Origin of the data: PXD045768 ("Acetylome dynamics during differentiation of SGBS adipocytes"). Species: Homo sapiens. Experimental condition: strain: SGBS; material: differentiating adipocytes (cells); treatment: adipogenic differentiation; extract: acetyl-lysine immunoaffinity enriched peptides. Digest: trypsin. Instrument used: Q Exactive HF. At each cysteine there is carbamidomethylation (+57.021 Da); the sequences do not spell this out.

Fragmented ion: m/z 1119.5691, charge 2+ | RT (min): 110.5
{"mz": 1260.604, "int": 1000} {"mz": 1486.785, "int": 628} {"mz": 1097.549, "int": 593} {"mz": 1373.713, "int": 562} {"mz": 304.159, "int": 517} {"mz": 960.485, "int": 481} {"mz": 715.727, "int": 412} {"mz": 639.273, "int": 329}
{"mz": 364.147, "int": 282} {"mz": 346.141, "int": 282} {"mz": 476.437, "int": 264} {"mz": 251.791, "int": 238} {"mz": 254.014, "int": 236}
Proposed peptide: DTFFQILIYHGETIAQWR - good
Modified residues: none
Molecular formula: C106H152N26O28
Theoretical neutral mass: 2237.1269 Da
Error: -1.5 ppm
Matched intensity: 71%
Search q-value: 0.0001
Protein: Protein transport protein Sec23A (SEC23A, Q15436)
Protein's organism: Homo sapiens
Observed mass: 2237.124 Da
Specificity: one end was not made by the enzyme
Residues whose order the peaks leave open: D1-F3, F4-Q5, G11-R18
Fragment matches:
m/z 1260.604: y(10)
m/z 1486.785: y(12)
m/z 1097.549: y(9)
m/z 1373.713: y(11)
m/z 960.485: y(8)
m/z 639.273: b(5)
m/z 364.147: b(3)
m/z 346.141: b(3)-18